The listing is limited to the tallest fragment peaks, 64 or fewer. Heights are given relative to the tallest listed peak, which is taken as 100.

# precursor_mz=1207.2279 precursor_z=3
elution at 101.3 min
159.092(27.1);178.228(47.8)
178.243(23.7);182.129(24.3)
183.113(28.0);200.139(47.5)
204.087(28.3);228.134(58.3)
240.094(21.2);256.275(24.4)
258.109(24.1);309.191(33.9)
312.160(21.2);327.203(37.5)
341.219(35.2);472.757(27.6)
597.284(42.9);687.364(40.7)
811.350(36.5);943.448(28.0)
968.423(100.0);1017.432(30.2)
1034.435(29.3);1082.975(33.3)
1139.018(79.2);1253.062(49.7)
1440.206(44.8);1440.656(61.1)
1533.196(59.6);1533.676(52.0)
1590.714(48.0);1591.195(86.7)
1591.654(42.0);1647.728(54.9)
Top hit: QVVIDGETC(+57.02)LLDILDTAGQEEYSAMRDQYMR
Probability correct: 0.90
Other contenders: nothing close
Modifications: carbamidomethylation on C9; Elemental formula: C152H243N41O55S3; Intensity explained: 43%; Bonds covered: 8 of 30; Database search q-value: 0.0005; Measured neutral mass: 3618.662 Da
Explained peaks: 200.139 [a2], 228.134 [b2], 258.109 [int QE], 309.191 [b3-H2O], 327.203 [b3], 597.284 [y4], 968.423 [y16²⁺], 1017.432 [y17-NH3²⁺], 1139.018 [y19²⁺], 1253.062 [y21²⁺], 1533.196 [y26²⁺], 1590.714 [y27²⁺]

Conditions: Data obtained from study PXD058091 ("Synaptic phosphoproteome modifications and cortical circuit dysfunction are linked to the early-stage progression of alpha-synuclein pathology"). Sample: Mus musculus. Conditions of this sample: strain: C57; material: sensorimotor cortex homogenate; treatment: monomeric alpha-synuclein (control); time: 3 months post-injection; extract: phosphopeptide enrichment (PolyMAC). Protease used: trypsin. Spectra were recorded on Orbitrap Fusion Lumos using HCD fragmentation.